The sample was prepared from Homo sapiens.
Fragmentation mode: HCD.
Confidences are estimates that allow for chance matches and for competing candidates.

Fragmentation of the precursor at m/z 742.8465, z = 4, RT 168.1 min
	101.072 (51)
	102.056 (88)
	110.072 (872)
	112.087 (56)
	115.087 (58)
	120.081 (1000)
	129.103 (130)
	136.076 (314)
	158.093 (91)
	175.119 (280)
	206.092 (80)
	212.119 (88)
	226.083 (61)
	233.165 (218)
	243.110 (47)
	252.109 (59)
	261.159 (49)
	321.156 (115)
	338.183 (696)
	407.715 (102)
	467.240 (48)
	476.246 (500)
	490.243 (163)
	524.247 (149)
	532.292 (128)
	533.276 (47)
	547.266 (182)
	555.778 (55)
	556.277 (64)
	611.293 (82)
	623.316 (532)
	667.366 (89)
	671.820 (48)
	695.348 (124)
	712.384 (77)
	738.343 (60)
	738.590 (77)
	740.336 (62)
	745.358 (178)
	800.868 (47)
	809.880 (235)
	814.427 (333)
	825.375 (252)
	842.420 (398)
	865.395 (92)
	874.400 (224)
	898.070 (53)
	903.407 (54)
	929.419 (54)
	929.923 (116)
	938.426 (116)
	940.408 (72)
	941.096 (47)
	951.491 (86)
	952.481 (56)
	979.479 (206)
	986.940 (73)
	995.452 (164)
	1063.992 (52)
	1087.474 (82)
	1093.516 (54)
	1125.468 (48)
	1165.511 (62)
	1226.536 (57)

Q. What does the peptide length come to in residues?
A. Its length is 23 residues.

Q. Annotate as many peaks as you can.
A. imm. Q (101.07), imm. E (102.06), imm. H (110.07), imm. R-NH3 (112.09), imm. F (120.08), imm. Y (136.08), y1-NH3 (158.09), y1 (175.12), a2 (233.17), internal-NQ (243.11), internal-HN (252.11), b2 (261.16), y2-NH3 (321.16), y2 (338.18), internal-RYF (467.24), b7++ (490.24), y4 (524.25), b4 (532.29), b8++ (547.27), b9++ (611.29), y5 (623.32), y11++ (671.82), b5 (695.35), y6 (738.34), prec-NH3++++ (738.59), b11++ (740.34), y12++ (745.36), y13-H2O++ (800.87), y13++ (809.88), a6 (814.43), y7 (825.38), b6 (842.42), y14-H2O++ (865.40), y14++ (874.40), y21+++ (903.41), y15-H2O++ (929.42), y15-NH3++ (929.92), y15++ (938.43), y8 (940.41), y22+++ (941.10), a7 (951.49), b7 (979.48), y16-NH3++ (986.94), y16++ (995.45), y17++ (1063.99), y9 (1087.47), b8 (1093.52), y10-NH3 (1226.54)

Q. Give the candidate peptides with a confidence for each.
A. FLDRYFHNQEEFVRFDSDVGEYR
Conf.: high